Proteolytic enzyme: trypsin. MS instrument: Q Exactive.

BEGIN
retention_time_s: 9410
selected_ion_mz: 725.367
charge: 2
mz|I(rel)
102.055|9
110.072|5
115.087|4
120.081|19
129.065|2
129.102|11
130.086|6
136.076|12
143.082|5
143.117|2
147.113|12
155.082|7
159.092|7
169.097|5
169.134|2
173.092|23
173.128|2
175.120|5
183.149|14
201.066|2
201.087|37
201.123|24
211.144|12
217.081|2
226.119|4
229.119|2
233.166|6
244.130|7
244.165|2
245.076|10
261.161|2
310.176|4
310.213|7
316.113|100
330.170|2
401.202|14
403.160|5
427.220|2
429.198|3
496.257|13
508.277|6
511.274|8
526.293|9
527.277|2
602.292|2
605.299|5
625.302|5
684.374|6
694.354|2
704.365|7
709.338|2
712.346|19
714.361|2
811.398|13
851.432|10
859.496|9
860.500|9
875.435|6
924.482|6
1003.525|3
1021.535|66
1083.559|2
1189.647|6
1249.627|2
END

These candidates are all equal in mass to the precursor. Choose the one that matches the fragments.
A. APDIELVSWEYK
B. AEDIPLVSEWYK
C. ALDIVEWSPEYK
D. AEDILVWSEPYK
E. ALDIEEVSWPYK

Result: B, AEDIPLVSEWYK. Matched b and y fragment ions: 6 for A, 11 for B, 2 for C, 8 for D and 2 for E.

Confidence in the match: 99%
Identified fragments:
  102.055 immonium E
  129.102 y1-18
  130.086 y1-17
  136.076 immonium Y
  147.113 y1
  159.092 immonium W
  173.092 a2
  183.149 IP-28 internal
  201.087 b2
  201.123 DI-28 internal
  211.144 IP internal
  217.081 SE internal
  229.119 DI internal
  245.076 ED internal
  310.176 y2
  310.213 PLV internal
  316.113 b3
  401.202 a4
  403.160 SEW internal
  429.198 b4
  496.257 y3
  511.274 y8(2+)
  625.302 y4
  811.398 y6
  924.482 y7
  1003.525 y8-18
  1021.535 y8